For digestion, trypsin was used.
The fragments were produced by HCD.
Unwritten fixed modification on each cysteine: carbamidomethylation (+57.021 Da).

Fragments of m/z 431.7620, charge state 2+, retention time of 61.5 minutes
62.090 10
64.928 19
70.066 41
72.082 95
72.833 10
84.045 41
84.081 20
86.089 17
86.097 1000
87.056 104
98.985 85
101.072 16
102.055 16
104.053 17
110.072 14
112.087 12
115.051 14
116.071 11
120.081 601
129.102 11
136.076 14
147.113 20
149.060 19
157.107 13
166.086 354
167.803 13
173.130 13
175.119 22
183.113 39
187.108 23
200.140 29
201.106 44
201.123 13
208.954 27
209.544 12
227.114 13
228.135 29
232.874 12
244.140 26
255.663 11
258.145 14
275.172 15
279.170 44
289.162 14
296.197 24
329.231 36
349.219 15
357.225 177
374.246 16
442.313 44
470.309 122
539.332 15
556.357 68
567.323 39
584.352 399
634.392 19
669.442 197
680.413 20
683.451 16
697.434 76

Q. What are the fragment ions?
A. immonium L/I at 86.097, immonium F at 120.081, b5 at 584.352, y1 at 166.086, a6 at 669.442, b3 at 357.225, b4 at 470.309, immonium N at 87.056, b6 at 697.434, a5 at 556.357, y2 at 279.170, a4 at 442.313, internal-SI-H2O at 183.113, b5-NH3 at 567.323, a3 at 329.231, internal-LN-CO at 200.140, internal-LN at 228.135, b2 at 244.140, b6-NH3 at 680.413, b6++ at 349.219, internal-SI at 201.123, b2-NH3 at 227.114, internal-SI-CO at 173.130, immonium R-NH3 at 112.087

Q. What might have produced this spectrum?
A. RSILNLF
Chance of being right: 0.95

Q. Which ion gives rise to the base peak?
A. The signal at m/z 86.097 corresponds to immonium L/I, namely the immonium ion of leucine or isoleucine.

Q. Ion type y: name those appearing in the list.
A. y1 and y2.

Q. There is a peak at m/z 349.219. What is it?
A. m/z 349.219: b6++, the first 6 residues (RSILNL), charge 2+.